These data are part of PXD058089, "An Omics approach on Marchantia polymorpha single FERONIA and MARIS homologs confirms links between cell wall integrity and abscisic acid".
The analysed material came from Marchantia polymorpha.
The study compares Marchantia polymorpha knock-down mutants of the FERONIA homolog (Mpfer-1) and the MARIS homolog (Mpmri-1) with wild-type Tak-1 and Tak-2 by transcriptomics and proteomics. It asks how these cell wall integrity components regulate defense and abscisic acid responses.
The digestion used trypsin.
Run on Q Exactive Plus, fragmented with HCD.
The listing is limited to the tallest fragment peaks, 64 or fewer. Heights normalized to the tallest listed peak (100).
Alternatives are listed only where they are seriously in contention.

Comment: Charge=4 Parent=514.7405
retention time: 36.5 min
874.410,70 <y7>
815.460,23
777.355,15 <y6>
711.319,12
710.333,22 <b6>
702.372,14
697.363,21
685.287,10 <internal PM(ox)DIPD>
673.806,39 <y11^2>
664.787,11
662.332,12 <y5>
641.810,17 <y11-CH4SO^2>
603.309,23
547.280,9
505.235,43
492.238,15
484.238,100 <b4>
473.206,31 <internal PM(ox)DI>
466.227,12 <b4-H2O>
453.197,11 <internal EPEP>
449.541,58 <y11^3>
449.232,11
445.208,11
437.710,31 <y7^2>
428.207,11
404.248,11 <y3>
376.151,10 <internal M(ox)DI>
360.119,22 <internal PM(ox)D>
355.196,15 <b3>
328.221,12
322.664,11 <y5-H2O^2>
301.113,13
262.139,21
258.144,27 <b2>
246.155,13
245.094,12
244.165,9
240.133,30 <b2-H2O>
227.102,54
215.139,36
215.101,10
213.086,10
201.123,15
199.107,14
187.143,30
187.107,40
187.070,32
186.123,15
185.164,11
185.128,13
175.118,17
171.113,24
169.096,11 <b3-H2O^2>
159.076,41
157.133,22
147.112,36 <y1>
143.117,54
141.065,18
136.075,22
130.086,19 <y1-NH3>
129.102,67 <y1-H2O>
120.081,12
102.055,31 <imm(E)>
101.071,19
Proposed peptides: {"KEPEPEPM(ox)DIPDEEKEK": 0.99}
Modifications: oxidation on M8 | Monoisotopic mass: 2054.9354 Da | Mass error: -1.2 ppm | Matched intensity: 48% | Backbone bonds with an ion: 9 of 16 | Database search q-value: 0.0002 | Protein: STI1 domain-containing protein (AXG93_2953s1090, A0A176WLB3) | Order not fixed by the main ion series: K1-E2, P5-E6, P7-I10, K15-E16